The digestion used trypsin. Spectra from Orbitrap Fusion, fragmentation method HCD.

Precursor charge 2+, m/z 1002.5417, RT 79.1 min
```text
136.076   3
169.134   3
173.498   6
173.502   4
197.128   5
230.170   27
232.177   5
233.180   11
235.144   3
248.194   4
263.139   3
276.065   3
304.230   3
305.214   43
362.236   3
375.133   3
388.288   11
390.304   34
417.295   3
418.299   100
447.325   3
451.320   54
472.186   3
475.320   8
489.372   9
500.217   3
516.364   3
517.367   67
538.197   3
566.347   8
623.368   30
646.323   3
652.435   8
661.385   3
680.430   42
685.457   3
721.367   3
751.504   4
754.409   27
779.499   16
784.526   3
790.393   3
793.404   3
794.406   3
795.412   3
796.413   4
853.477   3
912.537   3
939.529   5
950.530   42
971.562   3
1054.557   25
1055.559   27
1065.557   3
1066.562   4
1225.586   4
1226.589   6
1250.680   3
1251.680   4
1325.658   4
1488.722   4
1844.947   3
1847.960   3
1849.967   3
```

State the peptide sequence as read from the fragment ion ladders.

Precursor m/z 1002.5417 at 2+ works out to 2003.069 Da neutral mass.

The y ladder begins at 19.018 (water plus a proton) and is read from the C-terminus:
y1 451.320: +432.302 = K(+304.21)
y2 566.347: +115.027 = D
y3 623.368: +57.021 = G
y4 754.409: +131.041 = M
y5 853.477: +99.068 = V
y6 950.530: +97.053 = P
y7 1065.557: +115.027 = D
y8 1225.586: +160.029 = C(+57.02)
What is left from the last y ion to MH+: 778.49 = residues not identified by this step

Series: b; read from: N-terminus; start: a proton (1.007):
b1 418.299: +417.292 = L/I with the terminal +304.21
b2 517.367: +99.068 = V
b3 680.430: +163.063 = Y
b4 779.499: +99.069 = V
b5 939.529: +160.030 = C(+57.02)
b6 1054.557: +115.028 = D
b8 1250.680: +196.123 = a gap that could be P + V

Spectrum assigned to (+304.21)-LVYVC(+57.02)DPVMGDK(+304.21) (calc. 2003.072 Da). These steps cannot tell L from I.

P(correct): 0.99
Interpreted peaks:
418.299,b1
517.367,b2
451.320,y1
305.214,cleaved tag
680.430,b3
950.530,y6
390.304,a1
623.368,y3
754.409,y4
1055.559,b6 M+1
1054.557,b6
779.499,b4
489.372,a2
652.435,a3
566.347,y2
939.529,b5
197.128,int(PV)
751.504,a4
1066.562,y7 M+1
1225.586,y8
1251.680,b8 M+1
169.134,int(PV-CO)
276.065,int(C(+57.02)D)
375.133,int(VC(+57.02)D)
1065.557,y7
538.197,int(YVC(+57.02)D)
263.139,int(VY)
500.217,int(PVMGD)
853.477,y5
235.144,int(VY-CO)
1250.680,b8
472.186,int(VC(+57.02)DP)
136.076,Y immonium